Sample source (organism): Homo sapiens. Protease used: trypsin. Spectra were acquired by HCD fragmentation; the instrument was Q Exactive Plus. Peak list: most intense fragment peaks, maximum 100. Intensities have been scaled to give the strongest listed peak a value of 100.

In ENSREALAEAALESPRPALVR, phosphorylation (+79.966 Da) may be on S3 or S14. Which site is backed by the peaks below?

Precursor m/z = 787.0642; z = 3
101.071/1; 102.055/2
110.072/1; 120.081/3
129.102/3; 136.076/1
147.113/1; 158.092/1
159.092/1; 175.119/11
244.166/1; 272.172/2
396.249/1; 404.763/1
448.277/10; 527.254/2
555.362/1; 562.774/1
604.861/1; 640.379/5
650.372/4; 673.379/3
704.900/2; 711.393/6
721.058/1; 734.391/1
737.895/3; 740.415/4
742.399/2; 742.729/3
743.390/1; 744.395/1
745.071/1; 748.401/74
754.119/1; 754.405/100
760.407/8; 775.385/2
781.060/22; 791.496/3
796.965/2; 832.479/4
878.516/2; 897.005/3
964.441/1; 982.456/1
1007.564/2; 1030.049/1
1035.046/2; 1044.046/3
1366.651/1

The site is S3, and the peptide is written ENS[Phospho]REALAEAALESPRPALVR. The ions y8++ at 448.277, y12++ at 640.379 and y14++ at 740.415 fit S3 and not S14.

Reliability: 99%
Interpreted peaks:
102.055 a1
158.092 y1-NH3
175.119 y1
396.249 y7-NH3++
404.763 y7++
448.277 y8++
527.254 b10-H3PO4++
555.362 y5
562.774 b11-H3PO4++
604.861 y11++
640.379 y12++
650.372 y18+++
704.900 y13++
740.415 y14++
754.405 parent-H3PO4+++
781.060 parent-H2O+++
791.496 y7-NH3
796.965 y15++
832.479 y16++
878.516 y8-NH3
897.005 y17++
982.456 b9-H3PO4
1007.564 y9-NH3
1044.046 b20-H3PO4++
1366.651 b13-H3PO4